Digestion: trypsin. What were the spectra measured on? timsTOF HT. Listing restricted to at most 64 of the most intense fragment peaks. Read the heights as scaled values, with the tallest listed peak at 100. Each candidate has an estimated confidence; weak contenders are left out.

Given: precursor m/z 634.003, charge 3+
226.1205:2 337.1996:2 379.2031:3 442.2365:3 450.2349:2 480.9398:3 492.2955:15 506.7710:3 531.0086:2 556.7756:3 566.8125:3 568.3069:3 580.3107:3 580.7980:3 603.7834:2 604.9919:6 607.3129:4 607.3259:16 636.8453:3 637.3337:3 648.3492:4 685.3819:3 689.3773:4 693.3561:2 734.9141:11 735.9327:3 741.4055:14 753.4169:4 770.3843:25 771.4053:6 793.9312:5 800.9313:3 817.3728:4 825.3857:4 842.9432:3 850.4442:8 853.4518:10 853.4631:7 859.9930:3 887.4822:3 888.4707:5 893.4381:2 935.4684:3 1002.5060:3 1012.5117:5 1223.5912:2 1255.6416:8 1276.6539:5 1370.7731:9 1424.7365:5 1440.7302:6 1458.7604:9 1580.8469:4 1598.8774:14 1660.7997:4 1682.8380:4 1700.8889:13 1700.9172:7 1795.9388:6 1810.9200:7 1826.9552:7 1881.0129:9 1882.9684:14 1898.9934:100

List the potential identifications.
AQNKWLFNKYDLFGR, secure

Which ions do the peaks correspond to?
379.2031 [y3]; 492.2955 [y4]; 607.3259 [y5]; 770.3843 [y6]; 1012.5117 [y8]; 506.7710 [y8^2]; 636.8453 [y10^2]; 1458.7604 [y11]; 793.9312 [y12^2]; 1700.8889 [y13]; 442.2365 [b4]; 741.4055 [b6]; 888.4707 [b7]; 1002.5060 [b8]; 1255.6416 [y10-17]; 1440.7302 [y11-18]; 1810.9200 [y14-18]; 1276.6539 [b10-17]

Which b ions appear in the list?
b4, b6, b7 and b8.

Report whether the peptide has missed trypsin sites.
2: after K4 and K9.

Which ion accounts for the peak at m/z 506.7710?
m/z 506.7710 corresponds to y8^2, i.e. the last 8 residues (NKYDLFGR), charge 2+.